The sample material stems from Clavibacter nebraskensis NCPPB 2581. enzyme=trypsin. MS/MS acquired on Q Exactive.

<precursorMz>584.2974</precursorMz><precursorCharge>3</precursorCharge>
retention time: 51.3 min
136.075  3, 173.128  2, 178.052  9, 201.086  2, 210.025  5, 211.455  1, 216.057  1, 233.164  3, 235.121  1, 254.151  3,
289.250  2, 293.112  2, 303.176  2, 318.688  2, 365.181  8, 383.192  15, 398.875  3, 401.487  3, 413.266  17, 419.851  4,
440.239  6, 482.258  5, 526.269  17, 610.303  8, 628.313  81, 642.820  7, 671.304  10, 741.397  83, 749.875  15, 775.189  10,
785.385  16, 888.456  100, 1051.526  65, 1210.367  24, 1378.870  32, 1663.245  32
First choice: EGLTVAEYFISTHGAR
Confidence: high, 90%
Mods: none | Elemental formula: C78H119N21O25 | Calculated mass: 1749.8686 Da | Mass error: +1.0 ppm | Matched intensity: 65% | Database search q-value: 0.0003 | Source protein: DNA-directed RNA polymerase subunit beta' (rpoC, A0AAI8ZKA0) | Location: 833-848 | Species: Clavibacter nebraskensis | Neutral mass: 1749.870 Da | Residues whose order the peaks leave open: E1-E7, S11-T12, G14-R16
Fragment matches:
- 888.456: y(8)
- 741.397: y(7)
- 628.313: y(6)
- 1051.526: y(9)
- 526.269: y(9)^2
- 383.192: b(4)-H2O
- 610.303: y(6)-H2O
- 440.239: y(4)
- 482.258: b(5)-H2O
- 136.075: Imm-Y
- 303.176: y(3)
- 201.086: AE internal
- 293.112: EY internal